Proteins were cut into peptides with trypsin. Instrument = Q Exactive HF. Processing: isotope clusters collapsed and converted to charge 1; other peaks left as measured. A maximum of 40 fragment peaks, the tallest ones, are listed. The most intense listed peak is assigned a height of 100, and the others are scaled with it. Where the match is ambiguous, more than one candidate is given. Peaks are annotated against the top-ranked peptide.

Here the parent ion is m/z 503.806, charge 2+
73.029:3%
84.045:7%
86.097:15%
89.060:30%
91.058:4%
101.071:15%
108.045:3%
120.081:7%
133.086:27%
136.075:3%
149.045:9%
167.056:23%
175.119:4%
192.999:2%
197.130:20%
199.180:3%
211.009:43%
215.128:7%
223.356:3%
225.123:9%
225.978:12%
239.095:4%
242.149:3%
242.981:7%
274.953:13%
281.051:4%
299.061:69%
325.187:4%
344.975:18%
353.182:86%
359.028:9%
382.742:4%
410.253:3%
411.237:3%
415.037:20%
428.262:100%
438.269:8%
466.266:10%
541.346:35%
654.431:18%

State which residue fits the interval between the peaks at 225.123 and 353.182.
The spacing of 128.059 matches glutamine (Q), whose residue mass is 128.059.

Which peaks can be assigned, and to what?
y1 175.119
y4 428.262
y5 541.346
y6 654.431
b2 225.123
b3 353.182
b4 466.266
y4-H2O 410.253
y4-NH3 411.237
a1 84.045
a2 197.130
a3 325.187
a4 438.269
internal-IQ 242.149
imm L/I 86.097
imm Q 101.071

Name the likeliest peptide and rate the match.
(-17.03)-QIQIIPVGR (99%)